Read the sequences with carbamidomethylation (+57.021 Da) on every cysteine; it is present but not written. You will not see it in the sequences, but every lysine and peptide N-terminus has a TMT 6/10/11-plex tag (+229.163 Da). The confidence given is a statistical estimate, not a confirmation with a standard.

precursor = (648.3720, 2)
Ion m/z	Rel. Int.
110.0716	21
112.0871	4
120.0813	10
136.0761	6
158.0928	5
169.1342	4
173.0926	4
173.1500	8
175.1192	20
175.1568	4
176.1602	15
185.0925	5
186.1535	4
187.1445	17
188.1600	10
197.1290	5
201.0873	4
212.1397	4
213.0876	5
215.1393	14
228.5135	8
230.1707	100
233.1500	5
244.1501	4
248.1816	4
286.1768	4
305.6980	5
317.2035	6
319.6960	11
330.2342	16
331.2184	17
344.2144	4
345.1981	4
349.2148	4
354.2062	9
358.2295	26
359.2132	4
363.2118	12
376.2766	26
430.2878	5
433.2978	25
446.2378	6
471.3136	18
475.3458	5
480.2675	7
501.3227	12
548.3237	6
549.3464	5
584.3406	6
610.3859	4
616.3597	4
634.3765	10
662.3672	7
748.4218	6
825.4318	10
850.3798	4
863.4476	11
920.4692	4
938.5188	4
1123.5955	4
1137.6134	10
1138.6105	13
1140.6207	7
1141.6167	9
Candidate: QLYNDGK
Assignment confidence: 99%
Other contenders: nothing close
Modified residues: only the fixed ones | Precursor mass error: +0.6 ppm | Matched intensity: 43% | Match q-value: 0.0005 | Order not shown by the fragments: none
Peak assignments:
ion	m/z
whole tag	230.17
b1	358.23
y1	376.28
y2	433.30
b2	471.31
a1	330.23
b5	863.45
b3	634.38
y5	825.43
y4	662.37
Y immonium	136.08
y3	548.32
b4	748.42
b6	920.47
y6	938.52

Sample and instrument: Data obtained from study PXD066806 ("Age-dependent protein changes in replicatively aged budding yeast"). Organism: Saccharomyces cerevisiae. Conditions of this sample: strain: BY4743 (diploid); material: isolated nuclei. Proteins were digested with trypsin. Instrument for these spectra: Q Exactive.